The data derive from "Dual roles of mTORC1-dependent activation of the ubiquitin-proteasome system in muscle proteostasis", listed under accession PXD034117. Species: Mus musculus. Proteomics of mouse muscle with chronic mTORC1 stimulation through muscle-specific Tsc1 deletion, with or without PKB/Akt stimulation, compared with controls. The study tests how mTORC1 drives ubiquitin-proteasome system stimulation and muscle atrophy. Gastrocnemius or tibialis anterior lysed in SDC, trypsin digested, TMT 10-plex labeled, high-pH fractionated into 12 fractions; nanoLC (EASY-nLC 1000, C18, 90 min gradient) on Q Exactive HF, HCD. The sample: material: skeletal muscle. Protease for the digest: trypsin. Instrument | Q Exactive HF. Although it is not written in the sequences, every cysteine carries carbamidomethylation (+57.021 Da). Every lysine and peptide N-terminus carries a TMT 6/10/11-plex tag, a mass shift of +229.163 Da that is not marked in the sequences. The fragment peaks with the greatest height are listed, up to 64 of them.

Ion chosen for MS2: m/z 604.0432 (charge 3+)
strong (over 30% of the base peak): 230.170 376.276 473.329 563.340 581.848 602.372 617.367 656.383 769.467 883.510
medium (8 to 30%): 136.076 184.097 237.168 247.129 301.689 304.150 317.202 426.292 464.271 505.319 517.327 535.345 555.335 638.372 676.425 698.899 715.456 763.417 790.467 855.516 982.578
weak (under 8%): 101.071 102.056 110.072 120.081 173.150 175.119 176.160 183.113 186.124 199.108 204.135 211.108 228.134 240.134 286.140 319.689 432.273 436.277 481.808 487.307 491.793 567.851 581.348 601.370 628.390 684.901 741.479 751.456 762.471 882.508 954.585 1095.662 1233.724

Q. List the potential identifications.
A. {"PVETLNVIIPEK": "99%"}

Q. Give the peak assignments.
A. 102.06 immonium E | 228.13 internal LN | 230.17 intact tag | 301.69 y3 2+ | 376.28 y1 | 426.29 b2 | 487.31 y2-H2O | 505.32 y2 | 555.34 b3 | 602.37 y3 | 628.39 y9 2+ | 638.37 b4-H2O | 656.38 b4 | 715.46 y4 | 751.46 b5-H2O | 769.47 b5 | 855.52 a6 | 883.51 b6 | 954.59 a7 | 982.58 b7 | 1095.66 b8